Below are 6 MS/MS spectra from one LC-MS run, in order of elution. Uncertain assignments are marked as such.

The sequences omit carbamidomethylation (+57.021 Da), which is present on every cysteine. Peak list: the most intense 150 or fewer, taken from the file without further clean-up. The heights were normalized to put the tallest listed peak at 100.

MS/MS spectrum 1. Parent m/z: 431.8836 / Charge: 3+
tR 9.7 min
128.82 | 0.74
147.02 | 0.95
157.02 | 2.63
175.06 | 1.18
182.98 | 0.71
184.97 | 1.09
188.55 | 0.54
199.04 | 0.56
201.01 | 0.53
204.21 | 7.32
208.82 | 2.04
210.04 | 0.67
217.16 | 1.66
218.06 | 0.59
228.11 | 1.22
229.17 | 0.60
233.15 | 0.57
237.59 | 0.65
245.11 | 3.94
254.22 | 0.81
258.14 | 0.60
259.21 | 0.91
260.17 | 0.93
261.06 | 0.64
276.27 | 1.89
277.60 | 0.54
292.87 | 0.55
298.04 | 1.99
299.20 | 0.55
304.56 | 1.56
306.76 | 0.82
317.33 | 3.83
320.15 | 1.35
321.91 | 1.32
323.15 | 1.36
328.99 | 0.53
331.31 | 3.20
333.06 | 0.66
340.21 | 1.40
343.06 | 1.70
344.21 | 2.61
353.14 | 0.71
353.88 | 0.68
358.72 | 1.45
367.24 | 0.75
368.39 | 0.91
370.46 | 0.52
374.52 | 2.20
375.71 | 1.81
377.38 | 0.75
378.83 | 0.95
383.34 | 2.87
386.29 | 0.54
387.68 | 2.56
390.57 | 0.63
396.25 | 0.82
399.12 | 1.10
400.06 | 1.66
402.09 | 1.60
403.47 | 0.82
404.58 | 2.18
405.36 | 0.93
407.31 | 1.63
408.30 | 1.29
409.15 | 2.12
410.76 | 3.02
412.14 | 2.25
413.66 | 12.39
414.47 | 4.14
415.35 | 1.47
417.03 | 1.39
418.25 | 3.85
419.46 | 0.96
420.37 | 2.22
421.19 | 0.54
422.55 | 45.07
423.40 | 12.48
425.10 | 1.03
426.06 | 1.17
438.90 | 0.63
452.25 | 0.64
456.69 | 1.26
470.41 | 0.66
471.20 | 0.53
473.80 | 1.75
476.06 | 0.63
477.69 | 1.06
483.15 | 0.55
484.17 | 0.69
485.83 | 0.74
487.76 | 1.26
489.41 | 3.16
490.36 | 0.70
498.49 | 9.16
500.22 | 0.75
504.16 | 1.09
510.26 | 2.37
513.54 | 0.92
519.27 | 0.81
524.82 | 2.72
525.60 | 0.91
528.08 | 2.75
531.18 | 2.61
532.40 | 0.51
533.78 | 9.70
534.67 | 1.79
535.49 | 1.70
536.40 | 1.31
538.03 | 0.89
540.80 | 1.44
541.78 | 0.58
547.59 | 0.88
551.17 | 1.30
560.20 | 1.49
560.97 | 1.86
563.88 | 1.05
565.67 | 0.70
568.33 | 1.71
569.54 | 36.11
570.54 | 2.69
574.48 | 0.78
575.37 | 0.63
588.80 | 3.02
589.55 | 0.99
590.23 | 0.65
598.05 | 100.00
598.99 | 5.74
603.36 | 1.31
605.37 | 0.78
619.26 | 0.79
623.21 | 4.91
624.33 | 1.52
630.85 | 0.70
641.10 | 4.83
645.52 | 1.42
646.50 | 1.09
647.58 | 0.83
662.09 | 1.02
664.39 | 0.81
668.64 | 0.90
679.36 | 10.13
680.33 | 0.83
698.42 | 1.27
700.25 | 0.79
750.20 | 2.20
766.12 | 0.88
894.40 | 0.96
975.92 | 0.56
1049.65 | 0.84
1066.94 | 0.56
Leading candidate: not identified

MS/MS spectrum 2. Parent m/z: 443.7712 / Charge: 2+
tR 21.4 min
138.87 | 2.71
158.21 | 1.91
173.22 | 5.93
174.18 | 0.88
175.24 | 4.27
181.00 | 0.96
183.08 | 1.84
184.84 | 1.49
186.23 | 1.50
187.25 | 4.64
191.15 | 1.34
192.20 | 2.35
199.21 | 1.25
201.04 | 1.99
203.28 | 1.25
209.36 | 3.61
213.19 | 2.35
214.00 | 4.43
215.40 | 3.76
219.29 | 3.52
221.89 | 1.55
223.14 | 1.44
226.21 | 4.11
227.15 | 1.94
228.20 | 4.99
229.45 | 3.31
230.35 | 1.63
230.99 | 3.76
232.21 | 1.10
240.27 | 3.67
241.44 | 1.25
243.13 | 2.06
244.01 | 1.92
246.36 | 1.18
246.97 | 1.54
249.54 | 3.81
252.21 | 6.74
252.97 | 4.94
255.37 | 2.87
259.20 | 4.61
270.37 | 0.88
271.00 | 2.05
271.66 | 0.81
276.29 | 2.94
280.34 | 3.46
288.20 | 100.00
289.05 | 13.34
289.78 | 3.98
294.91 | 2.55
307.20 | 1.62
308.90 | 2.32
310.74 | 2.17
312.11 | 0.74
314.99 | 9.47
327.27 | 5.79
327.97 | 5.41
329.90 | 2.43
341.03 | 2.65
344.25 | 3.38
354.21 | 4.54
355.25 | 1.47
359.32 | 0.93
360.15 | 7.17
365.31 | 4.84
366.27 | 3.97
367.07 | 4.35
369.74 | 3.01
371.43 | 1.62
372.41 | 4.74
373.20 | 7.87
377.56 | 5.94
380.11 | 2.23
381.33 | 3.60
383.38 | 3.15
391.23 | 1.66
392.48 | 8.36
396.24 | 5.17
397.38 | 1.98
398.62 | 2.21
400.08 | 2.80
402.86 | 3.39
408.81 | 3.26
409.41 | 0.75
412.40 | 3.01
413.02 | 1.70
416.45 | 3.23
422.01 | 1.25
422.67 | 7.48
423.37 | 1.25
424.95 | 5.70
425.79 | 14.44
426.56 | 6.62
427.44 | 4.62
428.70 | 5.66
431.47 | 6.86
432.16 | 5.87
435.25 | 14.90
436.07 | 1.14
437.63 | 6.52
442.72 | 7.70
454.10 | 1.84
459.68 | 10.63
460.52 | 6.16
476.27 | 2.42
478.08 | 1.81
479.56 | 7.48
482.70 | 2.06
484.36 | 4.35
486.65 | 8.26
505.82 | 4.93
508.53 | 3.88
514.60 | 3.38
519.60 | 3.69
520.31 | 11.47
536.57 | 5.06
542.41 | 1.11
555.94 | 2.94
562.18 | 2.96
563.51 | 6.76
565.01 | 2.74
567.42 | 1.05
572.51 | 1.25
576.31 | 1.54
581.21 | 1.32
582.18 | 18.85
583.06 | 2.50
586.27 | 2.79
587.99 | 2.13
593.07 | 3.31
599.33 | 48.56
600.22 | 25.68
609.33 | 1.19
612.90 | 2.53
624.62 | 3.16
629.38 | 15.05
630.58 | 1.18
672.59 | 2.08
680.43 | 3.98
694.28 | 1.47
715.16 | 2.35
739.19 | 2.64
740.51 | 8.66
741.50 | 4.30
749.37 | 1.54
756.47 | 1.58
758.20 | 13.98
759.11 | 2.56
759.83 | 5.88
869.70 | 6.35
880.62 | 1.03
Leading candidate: no confident match

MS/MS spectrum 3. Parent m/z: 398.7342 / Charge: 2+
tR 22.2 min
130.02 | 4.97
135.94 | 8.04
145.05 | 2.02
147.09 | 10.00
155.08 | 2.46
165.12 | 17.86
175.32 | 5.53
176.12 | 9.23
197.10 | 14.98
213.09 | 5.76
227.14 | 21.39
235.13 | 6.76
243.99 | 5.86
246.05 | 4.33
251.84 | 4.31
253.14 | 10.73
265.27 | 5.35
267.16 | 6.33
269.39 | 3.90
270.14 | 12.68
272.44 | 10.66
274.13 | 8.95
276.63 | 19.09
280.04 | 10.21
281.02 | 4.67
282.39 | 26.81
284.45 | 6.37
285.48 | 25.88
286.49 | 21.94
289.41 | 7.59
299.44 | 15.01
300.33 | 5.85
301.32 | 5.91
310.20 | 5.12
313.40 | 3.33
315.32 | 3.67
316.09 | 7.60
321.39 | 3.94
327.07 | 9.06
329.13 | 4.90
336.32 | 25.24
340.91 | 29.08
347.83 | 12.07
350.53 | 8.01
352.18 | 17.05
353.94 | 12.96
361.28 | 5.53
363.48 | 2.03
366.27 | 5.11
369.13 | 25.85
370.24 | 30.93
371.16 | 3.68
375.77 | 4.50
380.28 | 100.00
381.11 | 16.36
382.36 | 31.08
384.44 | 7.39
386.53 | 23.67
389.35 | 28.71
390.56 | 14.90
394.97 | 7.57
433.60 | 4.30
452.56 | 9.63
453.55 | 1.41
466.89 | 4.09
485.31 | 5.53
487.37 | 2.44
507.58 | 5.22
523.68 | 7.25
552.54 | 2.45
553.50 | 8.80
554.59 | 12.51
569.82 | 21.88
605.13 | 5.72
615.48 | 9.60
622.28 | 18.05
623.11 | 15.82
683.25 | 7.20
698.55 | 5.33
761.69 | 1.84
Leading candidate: not identified

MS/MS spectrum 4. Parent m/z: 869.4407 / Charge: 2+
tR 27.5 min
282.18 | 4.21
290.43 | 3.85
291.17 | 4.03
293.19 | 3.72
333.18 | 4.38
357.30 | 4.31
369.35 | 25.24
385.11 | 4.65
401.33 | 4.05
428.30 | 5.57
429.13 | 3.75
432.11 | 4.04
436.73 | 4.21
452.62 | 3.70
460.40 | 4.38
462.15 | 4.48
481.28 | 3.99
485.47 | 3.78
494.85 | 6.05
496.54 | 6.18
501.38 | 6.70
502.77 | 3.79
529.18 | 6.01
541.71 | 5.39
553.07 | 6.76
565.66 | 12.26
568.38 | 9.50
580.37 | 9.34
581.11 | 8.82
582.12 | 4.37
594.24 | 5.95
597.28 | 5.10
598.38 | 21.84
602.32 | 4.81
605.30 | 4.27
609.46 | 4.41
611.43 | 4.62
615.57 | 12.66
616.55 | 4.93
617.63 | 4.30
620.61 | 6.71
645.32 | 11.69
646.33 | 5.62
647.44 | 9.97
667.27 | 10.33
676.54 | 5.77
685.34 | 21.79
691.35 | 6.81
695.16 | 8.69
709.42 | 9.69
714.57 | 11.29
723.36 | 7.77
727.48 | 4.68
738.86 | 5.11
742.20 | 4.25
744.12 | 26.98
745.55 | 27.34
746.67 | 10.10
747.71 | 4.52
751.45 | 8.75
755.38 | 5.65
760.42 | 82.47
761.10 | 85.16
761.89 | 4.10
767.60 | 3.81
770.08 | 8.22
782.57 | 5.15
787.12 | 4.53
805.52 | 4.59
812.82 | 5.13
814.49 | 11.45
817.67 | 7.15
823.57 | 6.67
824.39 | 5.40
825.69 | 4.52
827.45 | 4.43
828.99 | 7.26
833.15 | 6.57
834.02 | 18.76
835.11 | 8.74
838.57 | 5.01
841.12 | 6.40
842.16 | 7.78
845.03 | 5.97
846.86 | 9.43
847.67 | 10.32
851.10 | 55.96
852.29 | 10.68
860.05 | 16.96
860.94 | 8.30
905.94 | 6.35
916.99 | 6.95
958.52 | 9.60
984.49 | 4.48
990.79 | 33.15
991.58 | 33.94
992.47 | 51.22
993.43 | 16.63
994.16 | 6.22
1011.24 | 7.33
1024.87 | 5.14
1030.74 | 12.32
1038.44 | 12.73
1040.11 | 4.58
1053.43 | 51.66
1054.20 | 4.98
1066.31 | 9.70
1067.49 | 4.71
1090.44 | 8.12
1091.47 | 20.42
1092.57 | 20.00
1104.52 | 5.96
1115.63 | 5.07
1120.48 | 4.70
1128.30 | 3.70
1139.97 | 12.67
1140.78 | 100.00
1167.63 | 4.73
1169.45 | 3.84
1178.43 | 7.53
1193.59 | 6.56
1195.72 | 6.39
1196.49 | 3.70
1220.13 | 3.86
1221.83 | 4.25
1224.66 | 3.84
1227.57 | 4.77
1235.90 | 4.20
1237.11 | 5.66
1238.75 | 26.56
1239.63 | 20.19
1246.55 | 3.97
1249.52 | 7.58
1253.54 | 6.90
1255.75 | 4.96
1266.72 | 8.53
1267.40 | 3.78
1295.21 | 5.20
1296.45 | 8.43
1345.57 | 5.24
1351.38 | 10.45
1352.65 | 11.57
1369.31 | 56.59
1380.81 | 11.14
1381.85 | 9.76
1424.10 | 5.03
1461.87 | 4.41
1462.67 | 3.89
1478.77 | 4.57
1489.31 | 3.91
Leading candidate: unidentified

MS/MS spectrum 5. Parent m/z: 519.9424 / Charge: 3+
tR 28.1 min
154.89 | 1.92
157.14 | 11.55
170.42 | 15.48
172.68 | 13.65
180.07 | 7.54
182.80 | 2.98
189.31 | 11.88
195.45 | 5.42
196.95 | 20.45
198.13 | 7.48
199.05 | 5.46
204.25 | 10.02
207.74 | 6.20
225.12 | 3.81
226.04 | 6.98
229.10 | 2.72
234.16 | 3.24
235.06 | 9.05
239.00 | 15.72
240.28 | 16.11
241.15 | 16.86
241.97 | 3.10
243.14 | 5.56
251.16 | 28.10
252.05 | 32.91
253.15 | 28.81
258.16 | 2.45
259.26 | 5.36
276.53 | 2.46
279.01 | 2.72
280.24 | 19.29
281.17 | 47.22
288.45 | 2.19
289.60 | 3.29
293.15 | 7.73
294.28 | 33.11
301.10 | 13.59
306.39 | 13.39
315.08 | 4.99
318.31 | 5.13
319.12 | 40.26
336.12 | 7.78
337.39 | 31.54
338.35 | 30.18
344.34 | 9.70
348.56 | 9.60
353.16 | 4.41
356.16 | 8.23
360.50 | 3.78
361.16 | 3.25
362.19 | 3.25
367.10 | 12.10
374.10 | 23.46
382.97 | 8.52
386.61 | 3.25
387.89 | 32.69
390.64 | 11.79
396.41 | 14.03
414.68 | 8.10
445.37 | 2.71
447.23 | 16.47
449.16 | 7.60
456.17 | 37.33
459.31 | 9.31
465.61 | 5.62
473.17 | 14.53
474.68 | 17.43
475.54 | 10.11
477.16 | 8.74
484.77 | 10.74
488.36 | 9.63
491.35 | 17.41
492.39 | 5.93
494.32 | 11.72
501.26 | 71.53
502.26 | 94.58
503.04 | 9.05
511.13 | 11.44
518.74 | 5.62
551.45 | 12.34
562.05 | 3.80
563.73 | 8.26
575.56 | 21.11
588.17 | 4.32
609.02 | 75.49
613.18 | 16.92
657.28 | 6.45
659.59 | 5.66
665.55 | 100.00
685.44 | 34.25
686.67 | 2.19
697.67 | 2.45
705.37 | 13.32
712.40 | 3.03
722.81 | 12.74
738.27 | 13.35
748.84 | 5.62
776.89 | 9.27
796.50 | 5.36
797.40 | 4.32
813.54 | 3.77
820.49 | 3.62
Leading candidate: none found

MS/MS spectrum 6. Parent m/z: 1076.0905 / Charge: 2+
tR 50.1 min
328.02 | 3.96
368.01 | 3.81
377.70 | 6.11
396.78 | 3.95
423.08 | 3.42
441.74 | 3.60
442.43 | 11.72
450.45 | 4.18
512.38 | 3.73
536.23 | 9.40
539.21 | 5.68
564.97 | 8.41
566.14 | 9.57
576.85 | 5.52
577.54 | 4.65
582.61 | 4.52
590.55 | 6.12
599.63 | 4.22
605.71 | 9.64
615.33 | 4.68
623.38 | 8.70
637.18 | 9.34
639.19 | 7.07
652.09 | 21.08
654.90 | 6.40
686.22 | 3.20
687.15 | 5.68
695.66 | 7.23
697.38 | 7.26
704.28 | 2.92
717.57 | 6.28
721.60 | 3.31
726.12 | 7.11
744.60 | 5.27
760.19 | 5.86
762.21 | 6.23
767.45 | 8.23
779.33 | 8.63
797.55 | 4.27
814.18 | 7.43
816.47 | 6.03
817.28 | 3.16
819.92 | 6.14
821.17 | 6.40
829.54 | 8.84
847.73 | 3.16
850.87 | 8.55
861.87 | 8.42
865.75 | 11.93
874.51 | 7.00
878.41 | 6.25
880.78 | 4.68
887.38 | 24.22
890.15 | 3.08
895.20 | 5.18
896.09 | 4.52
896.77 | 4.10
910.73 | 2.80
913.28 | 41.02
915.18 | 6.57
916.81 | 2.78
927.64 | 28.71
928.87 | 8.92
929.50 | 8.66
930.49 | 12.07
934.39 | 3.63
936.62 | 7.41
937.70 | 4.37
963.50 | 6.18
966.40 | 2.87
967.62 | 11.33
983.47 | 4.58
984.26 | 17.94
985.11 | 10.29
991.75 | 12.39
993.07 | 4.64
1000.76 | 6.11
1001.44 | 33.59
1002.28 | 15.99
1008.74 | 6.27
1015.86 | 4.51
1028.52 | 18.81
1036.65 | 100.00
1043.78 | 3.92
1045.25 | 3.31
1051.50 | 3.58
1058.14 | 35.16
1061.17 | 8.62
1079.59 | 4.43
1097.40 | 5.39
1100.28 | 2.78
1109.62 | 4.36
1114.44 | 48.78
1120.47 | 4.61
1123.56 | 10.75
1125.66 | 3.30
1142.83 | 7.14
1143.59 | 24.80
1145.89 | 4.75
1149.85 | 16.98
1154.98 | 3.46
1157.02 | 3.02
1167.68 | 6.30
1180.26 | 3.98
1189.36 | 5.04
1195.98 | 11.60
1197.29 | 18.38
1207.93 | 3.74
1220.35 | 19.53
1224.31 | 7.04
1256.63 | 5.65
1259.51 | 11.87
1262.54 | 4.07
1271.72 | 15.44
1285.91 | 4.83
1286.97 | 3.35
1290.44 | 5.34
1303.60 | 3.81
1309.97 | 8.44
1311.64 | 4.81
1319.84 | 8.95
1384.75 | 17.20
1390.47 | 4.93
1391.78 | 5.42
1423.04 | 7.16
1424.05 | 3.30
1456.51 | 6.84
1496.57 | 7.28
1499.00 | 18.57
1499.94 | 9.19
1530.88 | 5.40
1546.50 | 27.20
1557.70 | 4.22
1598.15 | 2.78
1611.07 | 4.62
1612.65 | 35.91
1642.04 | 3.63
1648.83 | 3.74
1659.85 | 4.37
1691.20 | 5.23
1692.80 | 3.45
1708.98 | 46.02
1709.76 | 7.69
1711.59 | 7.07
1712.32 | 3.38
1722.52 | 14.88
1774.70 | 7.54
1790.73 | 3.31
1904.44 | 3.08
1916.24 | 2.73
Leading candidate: LNVLVLDLQDTPIDLEAAAK
Probability: 90%
Other candidates: none close
Monoisotopic mass: 2150.1835 Da
Fragment annotation: y7 = 717.57; y9 +PI = 927.64; y10 +T = 1028.52; y11 +D = 1143.59; y12 +Q = 1271.72; y13 +L = 1384.75; y15 +LD = 1612.65; y17²⁺ +LV = 913.28; b5 = 539.21; b7 +LD = 767.45; b9 +LQ = 1008.74; b10 +D = 1123.56; y11-H2O = 1125.66; b9-NH3 = 991.75

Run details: Species in the dataset: Acetobacterium wieringae and Anaerotignum neopropionicum DSM 3847. The sample: strain: Acetobacterium wieringae strain JM + Anaerotignum neopropionicum DSM 3847; material: cell pellet; treatment: carbon monoxide with 20 mM acetate; medium: basal medium with 1 mM formate, 0.1 g/L yeast extract, 20 mM acetate, CO/N2/CO2 (50:30:20) headspace; time: day 4; extract: SDS lysate, in-gel trypsin digest; fraction: gel slice 2. The digest was prepared with trypsin. Fragment spectra were generated by CID and measured on LTQ Orbitrap. MS2 resolution: low (0.5 m/z tolerance).